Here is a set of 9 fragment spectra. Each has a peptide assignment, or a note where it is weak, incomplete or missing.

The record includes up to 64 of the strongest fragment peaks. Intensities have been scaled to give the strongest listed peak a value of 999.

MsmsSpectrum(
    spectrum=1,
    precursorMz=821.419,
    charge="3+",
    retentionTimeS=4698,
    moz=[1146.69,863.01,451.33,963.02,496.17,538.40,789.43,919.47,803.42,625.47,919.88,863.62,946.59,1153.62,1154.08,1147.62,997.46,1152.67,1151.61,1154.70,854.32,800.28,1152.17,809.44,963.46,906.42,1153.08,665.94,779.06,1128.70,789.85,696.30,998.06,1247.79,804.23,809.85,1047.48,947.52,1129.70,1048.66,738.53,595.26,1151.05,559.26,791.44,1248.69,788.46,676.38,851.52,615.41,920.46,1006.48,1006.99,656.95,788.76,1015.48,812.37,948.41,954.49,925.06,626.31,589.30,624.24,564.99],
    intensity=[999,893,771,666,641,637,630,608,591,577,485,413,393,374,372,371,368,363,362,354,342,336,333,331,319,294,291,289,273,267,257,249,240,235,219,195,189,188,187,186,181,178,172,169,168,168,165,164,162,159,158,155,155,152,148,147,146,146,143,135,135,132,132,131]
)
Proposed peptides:
- [+304.2071]-ELEN[+0.9840]GEVEGEDAFLSSK[+304.2071]: 0.85
PTMs: a TMTpro tag on the N-terminus, deamidation on N4 and a TMTpro tag on K17; Calculated mass: 2461.2357 Da; Taxon: Homo sapiens; Order taken from the database: L2-E3, G5-E10, D11-A12
Fragment annotation: 451.33 y(1), 538.40 y(2), 625.47 y(3), 626.31 y(3) iso1, 676.38 b(3), 696.30 b(10)++, 738.53 y(4), 789.43 b(12)++, 791.44 b(4), 863.01 b(13)++, 919.47 b(14)++, 963.02 b(15)++, 997.46 b(16)-H2O++, 1015.48 y(16)++

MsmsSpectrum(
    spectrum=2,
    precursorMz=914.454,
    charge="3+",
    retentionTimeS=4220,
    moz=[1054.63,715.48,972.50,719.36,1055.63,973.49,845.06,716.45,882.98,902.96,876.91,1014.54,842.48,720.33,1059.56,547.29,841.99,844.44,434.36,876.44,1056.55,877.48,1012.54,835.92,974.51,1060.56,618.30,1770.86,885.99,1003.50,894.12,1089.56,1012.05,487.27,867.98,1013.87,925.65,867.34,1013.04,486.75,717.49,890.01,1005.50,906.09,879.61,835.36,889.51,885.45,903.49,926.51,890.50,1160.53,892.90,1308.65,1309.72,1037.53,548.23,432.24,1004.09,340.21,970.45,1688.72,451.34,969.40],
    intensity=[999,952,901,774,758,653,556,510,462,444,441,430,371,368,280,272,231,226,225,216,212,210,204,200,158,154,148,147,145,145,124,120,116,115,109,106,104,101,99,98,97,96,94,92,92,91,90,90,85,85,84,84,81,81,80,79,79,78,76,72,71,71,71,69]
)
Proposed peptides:
- [+304.2071]-EPALPLEPDSGGNTSPGVTAN[+0.9840]GEAR: 0.85
PTMs: a TMTpro tag on the N-terminus and deamidation on N21; Calculated mass: 2740.3476 Da; Taxon: Homo sapiens; Order taken from the database: P2-L4, P5-L6, P8-N13, P16-V18, G22-R25
Fragment annotation: 432.24 y(4), 434.36 b(1), 486.75 y(10)++, 547.29 y(5), 548.23 y(5) iso1, 618.30 y(6), 715.48 b(4), 716.45 b(4) iso1, 719.36 y(7), 720.33 y(7) iso1, 835.36 y(18)-H2O++, 841.99 b(14)++, 844.44 y(18)++, 876.44 b(15)-H2O++, 885.45 b(15)++, 925.65 b(6), 972.50 y(10), 973.49 y(10) iso1, 1003.50 b(18)-H2O++ or b(18)-NH3++, 1012.05 b(18)++, 1013.87 y(21)++, 1037.53 b(7)-NH3, 1054.63 b(7), 1055.63 b(7) iso1, 1059.56 y(11), 1060.56 y(11) iso1, 1160.53 y(12)

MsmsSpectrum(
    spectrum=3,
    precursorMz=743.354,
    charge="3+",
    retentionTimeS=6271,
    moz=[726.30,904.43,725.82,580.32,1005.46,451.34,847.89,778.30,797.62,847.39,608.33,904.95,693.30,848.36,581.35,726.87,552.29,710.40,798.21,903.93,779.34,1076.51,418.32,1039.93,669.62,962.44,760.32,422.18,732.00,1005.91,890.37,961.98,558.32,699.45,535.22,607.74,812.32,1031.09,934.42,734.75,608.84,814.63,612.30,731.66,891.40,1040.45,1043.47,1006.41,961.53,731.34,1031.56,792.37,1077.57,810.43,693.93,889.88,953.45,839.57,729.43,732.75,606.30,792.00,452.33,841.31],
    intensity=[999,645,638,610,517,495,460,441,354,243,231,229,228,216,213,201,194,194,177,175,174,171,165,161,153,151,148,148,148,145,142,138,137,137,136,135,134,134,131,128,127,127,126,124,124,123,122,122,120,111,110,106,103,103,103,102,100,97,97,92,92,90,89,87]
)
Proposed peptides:
- [+304.2071]-LLEDGEDFNLGDALDSSN: 0.90
PTMs: a TMTpro tag on the N-terminus; Calculated mass: 2227.0453 Da; Taxon: Homo sapiens; Peptide ends: one end was not made by the enzyme; Order taken from the database: L2-D7, G11-D12, D15-N18
Fragment annotation: 418.32 b(1), 422.18 y(4), 535.22 y(5), 606.30 y(6), 669.62 b(9)++, 726.30 b(10)++, 760.32 y(8)-H2O, 778.30 y(8), 779.34 y(8) iso1, 847.89 b(13)++, 904.43 b(14)++, 961.53 b(6) or b(15)++, 1005.46 y(10), 1076.51 b(7), 1077.57 b(7) iso1

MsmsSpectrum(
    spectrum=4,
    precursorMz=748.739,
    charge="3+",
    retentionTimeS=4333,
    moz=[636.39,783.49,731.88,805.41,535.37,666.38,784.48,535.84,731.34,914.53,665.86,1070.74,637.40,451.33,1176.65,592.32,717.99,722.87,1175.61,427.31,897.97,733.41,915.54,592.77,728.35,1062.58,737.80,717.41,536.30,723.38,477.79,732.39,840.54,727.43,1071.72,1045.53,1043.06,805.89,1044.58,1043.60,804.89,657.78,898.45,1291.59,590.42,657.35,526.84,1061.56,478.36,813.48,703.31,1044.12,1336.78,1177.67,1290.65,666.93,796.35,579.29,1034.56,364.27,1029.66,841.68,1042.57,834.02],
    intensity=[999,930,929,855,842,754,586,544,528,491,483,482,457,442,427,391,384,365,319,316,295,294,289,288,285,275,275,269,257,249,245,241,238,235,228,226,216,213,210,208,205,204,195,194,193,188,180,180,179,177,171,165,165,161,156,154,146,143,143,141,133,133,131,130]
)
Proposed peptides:
- [+304.2071]-AITHLNN[+0.9840]NFMFGQK[+304.2071]: 0.75
- [+304.2071]-AITHLN[+0.9840]NNFMFGQK[+304.2071]: 0.20
Taxon: Homo sapiens
Fragment annotation under the best match: 364.27 b(4)++, 451.33 y(1), 477.79 b(6)++, 535.37 b(7)++, 579.29 y(2), 590.42 b(3), 592.32 b(8)++, 636.39 y(3), 637.40 y(3) iso1, 665.86 b(9)++, 727.43 b(4), 731.34 b(10)++, 783.49 y(4), 784.48 y(4) iso1, 805.41 b(11)++, 840.54 b(5), 841.68 b(5) iso1, 914.53 y(5), 915.54 y(5) iso1, 1043.60 y(6)-H2O, 1044.58 y(6)-NH3, 1061.56 y(6), 1175.61 y(7), 1290.65 y(8)

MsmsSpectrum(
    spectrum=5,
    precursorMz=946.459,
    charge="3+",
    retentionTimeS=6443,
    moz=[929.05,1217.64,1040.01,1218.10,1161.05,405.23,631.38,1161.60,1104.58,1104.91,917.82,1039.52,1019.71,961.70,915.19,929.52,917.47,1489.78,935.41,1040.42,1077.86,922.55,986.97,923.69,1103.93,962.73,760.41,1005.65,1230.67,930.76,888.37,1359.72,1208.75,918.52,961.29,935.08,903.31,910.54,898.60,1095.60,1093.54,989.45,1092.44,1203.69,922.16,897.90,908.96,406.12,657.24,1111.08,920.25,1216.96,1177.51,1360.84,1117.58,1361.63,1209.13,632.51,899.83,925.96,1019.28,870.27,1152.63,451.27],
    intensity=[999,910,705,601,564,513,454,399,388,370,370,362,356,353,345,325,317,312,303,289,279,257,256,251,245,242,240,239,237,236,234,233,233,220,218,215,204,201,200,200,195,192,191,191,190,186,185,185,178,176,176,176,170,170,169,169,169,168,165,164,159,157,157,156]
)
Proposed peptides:
- [+304.2071]-IAQLEEELEEEQSNMELLN[+0.9840]DR: 0.65
- [+304.2071]-IAQLEEELEEEQSN[+0.9840]MELLNDR: 0.05
Fragment annotation under the best match: 405.23 y(3), 406.12 y(3) iso1, 631.38 y(5), 632.51 y(5) iso1, 760.41 y(6), 1005.65 y(8), 1039.52 b(15)++, 1092.44 y(9), 1103.93 b(16)++, 1111.08 y(18)++, 1117.58 b(7), 1161.05 b(17)++, 1216.96 b(18)++, 1230.67 b(8), 1359.72 b(9), 1360.84 b(9) iso1

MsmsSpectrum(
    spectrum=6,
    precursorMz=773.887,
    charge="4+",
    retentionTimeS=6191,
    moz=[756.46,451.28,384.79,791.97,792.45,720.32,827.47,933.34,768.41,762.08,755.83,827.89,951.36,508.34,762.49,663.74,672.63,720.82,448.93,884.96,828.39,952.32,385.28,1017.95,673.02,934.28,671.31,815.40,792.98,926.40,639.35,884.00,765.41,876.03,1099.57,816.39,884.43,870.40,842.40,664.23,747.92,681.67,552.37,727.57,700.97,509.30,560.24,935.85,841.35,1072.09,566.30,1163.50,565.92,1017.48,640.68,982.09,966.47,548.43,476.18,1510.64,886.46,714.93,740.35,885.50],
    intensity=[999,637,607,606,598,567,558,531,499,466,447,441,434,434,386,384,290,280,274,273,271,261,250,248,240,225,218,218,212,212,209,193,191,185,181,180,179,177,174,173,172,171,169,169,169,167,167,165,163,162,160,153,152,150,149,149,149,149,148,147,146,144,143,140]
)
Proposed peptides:
- [+304.2071]-TFC[+57.0215]GT[+79.9663]PDYIAPEIIAYQPYGK[+304.2071]: 0.65
- [+304.2071]-T[+79.9663]FC[+57.0215]GTPDYIAPEIIAYQPYGK[+304.2071]: 0.25
Fragment annotation under the best match: 384.79 y(4)++, 448.93 y(5)++, 451.28 y(1), 508.34 y(2), 509.30 y(2) iso1, 565.92 y(7)++, 671.31 y(3), 720.32 b(9)++, 755.83 b(10)++, 768.41 y(4), 791.97 y(11)++, 827.47 y(12)++, 884.00 y(13)++, 933.34 b(5)-H2O or b(14)-H3PO4++, 951.36 b(5), 952.32 b(5) iso1, 982.09 b(14)++, 1017.95 b(15)++, 1163.50 b(7), 1510.64 b(10)

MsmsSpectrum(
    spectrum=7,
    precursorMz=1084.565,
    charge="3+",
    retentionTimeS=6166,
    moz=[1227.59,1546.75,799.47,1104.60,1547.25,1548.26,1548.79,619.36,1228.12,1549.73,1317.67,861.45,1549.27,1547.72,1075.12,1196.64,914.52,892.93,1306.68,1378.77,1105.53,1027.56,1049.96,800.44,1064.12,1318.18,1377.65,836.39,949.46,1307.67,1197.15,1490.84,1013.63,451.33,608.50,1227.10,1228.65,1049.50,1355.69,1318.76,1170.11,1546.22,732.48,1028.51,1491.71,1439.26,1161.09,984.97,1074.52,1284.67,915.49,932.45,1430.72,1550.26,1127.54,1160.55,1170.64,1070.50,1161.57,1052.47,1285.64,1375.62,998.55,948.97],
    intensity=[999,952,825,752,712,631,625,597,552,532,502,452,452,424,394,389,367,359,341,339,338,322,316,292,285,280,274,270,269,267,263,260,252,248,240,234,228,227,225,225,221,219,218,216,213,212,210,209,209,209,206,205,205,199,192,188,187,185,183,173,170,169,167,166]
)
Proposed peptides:
- [+304.2071]-AQDIEAGDGTTSVVIIAGSLLDSC[+57.0215]TK[+304.2071] + a sodium ion in place of a proton (+21.982 Da) (site open): 0.90
Taxon: Homo sapiens
Fragment annotation: 451.33 y(1), 619.36 b(3), 732.48 b(4), 799.47 y(4), 800.44 y(4) iso1, 861.45 b(5), 914.52 b(6)-H2O, 932.45 b(6), 1049.50 y(6), 1074.52 y(18)++, 1104.60 b(8), 1105.53 b(8) iso1, 1161.09 y(20)++, 1227.59 b(22)++, 1306.68 y(9), 1307.67 y(9) iso1, 1317.67 y(23)++, 1377.65 y(10), 1490.84 y(11), 1491.71 y(11) iso1

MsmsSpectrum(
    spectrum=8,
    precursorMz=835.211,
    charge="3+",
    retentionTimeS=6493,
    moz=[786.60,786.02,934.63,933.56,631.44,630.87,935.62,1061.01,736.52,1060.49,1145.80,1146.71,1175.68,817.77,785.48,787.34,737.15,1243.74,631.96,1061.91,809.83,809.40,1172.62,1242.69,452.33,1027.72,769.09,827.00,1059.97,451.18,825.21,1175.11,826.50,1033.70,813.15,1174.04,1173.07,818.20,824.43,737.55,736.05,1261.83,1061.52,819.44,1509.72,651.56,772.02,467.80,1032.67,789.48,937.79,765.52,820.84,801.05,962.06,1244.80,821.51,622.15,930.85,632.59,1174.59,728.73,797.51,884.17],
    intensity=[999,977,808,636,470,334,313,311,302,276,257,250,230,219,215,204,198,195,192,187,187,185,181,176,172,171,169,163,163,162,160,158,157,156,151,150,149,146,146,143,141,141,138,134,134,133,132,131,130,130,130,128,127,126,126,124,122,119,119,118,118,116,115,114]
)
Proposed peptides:
- [+304.2071]-LK[+304.2071]LPSIPLVPVSAQK[+304.2071] at M+1: 0.99
PTMs: a TMTpro tag on the N-terminus, a TMTpro tag on K2 and a TMTpro tag on K15; Calculated mass: 2501.6131 Da; Taxon: Homo sapiens; Order taken from the database: L1-K2, L3-I6, P10-Q14
Fragment annotation: 451.18 y(1), 630.87 b(6)++, 736.05 b(8)++, 786.02 b(9)++, 825.21 b(10)-H2O++, 827.00 y(13)++, 933.56 y(6), 1032.67 y(7), 1145.80 y(8), 1242.69 y(9), 1243.74 b(6)-NH3, 1244.80 b(6)-NH3 iso1

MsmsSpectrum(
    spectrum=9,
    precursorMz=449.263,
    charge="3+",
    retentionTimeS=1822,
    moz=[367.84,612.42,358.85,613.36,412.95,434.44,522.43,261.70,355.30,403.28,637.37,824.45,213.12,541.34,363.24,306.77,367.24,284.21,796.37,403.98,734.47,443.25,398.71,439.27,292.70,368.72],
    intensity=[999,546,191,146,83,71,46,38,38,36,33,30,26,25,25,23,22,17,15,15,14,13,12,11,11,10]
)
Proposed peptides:
- VRGEVAPDAK[+304.2071]: 0.85
PTMs: a TMTpro tag on K10; Calculated mass: 1344.7686 Da; Taxon: Homo sapiens; Order taken from the database: V1-V5, A9-K10
Fragment annotation: 261.70 y(2)++, 306.77 b(6)++, 355.30 b(7)++, 358.85 y(4)-H2O++, 367.84 y(4)++, 403.28 y(5)++, 412.95 b(8)++, 522.43 y(2), 541.34 b(5), 612.42 b(6), 613.36 b(6) iso1, 637.37 y(3), 734.47 y(4), 824.45 b(8)

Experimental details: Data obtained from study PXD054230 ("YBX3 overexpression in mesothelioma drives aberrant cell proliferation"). Organism(s): Homo sapiens. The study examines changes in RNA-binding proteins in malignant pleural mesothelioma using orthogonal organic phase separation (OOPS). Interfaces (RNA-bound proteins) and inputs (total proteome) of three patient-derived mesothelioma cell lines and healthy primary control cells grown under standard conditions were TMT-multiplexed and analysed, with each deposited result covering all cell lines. Recorded for this sample: material: cultured cells; mixed conditions: mesothelioma patient-derived cell lines 7T, 8T, 13T and healthy primary control cells. Digestion enzyme: trypsin. Spectra were acquired by CID fragmentation; the instrument was Orbitrap Fusion Lumos. Fragment tolerance: 0.5 m/z.